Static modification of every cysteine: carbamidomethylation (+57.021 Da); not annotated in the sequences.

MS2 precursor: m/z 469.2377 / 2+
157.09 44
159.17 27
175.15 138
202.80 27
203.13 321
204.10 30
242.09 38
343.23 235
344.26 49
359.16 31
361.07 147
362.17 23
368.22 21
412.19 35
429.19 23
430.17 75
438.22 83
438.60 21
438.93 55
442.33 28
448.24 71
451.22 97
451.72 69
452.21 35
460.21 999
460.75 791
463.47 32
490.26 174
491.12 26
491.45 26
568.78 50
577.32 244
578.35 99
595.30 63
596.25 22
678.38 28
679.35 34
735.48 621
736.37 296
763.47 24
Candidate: TTGTSFPAR
ID confidence: 0.99
Modifications: none; Molecular formula: C40H64N12O14; Theoretical neutral mass: 936.4665 Da; Mass error: -6.0 ppm; Cleavages seen: 6 of 8; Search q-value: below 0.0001; Species: Prymnesium parvum; Order not shown by the fragments: P7-A8
Fragment annotation: y1-H2O+ 157.09, y1+ or a2+ 175.15, b2+ 203.13, b3-H2O+ 242.09, y3+ 343.23, b4+ 361.07, b4+ M+1 362.17, y7++ 368.22, b5-H2O+ 430.17, b5+ 448.24, p-H2O++ 460.21, y4+ 490.26, y4+ M+1 491.12, y5+ 577.32, y5+ M+1 578.35, b6+ 595.30, b6+ M+1 596.25, y6+ 678.38, y7+ 735.48, y7+ M+1 736.37, b8+ 763.47

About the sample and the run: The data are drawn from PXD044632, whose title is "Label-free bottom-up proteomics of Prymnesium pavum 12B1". Sample origin: Prymnesium parvum. Experimental condition: strain: 12B1; material: lyophilized cell pellet; extract: tryptic peptides (urea/SDS lysate). The proteins had been digested by trypsin. Spectra were acquired by CID fragmentation; the instrument was Orbitrap Fusion. The fragment scans are low resolution (about ±0.5 m/z).